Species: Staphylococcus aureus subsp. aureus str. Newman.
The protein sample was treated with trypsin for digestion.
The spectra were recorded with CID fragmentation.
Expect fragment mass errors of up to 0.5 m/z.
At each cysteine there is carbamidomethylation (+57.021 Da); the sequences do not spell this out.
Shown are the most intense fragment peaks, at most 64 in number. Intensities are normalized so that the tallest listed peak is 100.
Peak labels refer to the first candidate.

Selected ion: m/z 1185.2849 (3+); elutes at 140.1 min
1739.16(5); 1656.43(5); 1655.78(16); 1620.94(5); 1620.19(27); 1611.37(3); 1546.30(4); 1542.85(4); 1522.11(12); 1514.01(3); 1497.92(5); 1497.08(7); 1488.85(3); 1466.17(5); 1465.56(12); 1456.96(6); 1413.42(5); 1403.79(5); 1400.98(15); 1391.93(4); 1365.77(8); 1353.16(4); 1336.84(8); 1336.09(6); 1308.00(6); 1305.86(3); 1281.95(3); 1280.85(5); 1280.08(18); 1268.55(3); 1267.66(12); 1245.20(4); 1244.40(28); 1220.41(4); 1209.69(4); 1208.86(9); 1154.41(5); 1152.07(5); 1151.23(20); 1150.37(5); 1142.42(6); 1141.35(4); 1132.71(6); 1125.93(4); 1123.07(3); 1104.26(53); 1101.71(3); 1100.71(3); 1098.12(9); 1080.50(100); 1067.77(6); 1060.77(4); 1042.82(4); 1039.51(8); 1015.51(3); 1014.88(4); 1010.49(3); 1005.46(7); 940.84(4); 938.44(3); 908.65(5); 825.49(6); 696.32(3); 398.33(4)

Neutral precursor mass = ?
3552.833 Da = 3 × (m/z − 1.00728).

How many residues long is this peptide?
33 residues.

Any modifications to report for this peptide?
Yes, it carries a heavy SILAC label on K16, a heavy SILAC label on K21 and a heavy SILAC label on K33.

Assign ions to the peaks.
398.33 = y4, 696.32 = y7, 825.49 = y8, 1039.51 = y10, 1267.66 = y12, 1403.79 = y13, 908.65 = y17++, 1151.23 = y21++, 1208.86 = y22++, 1244.40 = y23++, 1280.08 = y24++, 1400.98 = y26++, 1465.56 = y27++, 1522.11 = y28++, 1620.19 = y30++, 1080.50 = y30+++, 1104.26 = y31+++, 1308.00 = b24++, 1098.12 = y31-H2O+++, 1655.78 = y31++ or b31-H2O++, 1268.55 = y12 13C

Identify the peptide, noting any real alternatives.
MIAPVLEELAADYEGK(+8.01)ADILK(+8.01)LDVDENPSTAAK(+8.01) [0.99]

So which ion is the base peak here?
mz=1080.50; ion=y30+++; description=the last 30 residues (PVLEELAADYEGKADILKLDVDENPSTAAK), charge 3+